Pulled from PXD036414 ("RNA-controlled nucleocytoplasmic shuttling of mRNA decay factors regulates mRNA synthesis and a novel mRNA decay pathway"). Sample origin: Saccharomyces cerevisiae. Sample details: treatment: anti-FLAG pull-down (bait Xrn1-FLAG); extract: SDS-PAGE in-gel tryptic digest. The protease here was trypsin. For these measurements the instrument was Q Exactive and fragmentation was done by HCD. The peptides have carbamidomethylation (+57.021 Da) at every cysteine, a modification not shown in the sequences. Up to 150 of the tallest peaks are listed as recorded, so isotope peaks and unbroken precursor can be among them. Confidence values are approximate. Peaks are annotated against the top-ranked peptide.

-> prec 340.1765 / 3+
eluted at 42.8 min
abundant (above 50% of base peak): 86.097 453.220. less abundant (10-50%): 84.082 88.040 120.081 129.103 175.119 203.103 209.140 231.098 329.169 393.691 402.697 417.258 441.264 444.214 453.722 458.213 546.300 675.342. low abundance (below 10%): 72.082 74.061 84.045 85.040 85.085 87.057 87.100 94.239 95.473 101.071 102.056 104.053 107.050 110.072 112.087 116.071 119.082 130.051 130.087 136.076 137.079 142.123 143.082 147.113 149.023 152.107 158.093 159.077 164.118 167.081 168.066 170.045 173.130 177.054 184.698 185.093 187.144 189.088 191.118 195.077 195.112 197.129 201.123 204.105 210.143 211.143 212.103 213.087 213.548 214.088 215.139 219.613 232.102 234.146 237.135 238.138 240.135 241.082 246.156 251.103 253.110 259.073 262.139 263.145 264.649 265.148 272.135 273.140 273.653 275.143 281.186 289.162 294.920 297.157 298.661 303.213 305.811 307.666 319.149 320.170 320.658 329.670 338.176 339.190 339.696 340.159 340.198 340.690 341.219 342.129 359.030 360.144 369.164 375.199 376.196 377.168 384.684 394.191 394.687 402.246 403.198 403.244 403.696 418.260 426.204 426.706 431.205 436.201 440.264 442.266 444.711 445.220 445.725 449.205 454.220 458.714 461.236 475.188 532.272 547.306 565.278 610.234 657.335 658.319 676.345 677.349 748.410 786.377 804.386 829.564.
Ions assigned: 175.12: y(1) +R | 289.16: y(2) +N | 417.26: y(3) +K | 546.30: y(4) +E | 273.65: y(4) 2+ | 675.34: y(5) +E | 338.18: y(5) 2+ | 804.39: y(6) +E | 402.70: y(6) 2+ | 453.22: y(7) 2+ +T | 215.14: b(2) +LT | 158.09: y(1)-NH3 | 272.14: y(2)-NH3 | 264.65: y(4)-H2O 2+ | 657.34: y(5)-H2O | 658.32: y(5)-NH3 | 329.17: y(5)-H2O 2+ | 786.38: y(6)-H2O | 393.69: y(6)-H2O 2+ | 444.21: y(7)-H2O 2+ | 197.13: b(2)-H2O | 187.14: a(2) | 203.10: int(TE-CO) | 213.09: int(TE-H2O) | 231.10: int(TE) | 74.06: immonium T | 84.05: immonium E-H2O | 84.08: immonium K-NH3 | 86.10: immonium L/I | 87.06: immonium N | 102.06: immonium E | 112.09: immonium R-NH3 | 85.09: immonium K-NH3 M+1 | 87.10: immonium L/I M+1 | 204.11: int(TE-CO) M+1 | 232.10: int(TE) M+1 | 265.15: y(4)-H2O 2+ M+1 | 329.67: y(5)-H2O 2+ M+1 | 394.19: y(6)-H2O 2+ M+1 | 403.20: y(6) 2+ M+1 | 403.70: y(6) 2+ M+2 | 418.26: y(3) M+1 | 453.72: y(7) 2+ M+1 | 454.22: y(7) 2+ M+2 | 547.31: y(4) M+1 | 676.35: y(5) M+1 | 677.35: y(5) M+2
Shortlist:
- LTEEEKNR | confident, 99%
Elemental formula: C41H71N13O17; Precursor error: -1.4 ppm; Share of listed intensity explained: 61%; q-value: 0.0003; Precursor neutral mass: 1017.508 Da; Residues whose order the peaks leave open: none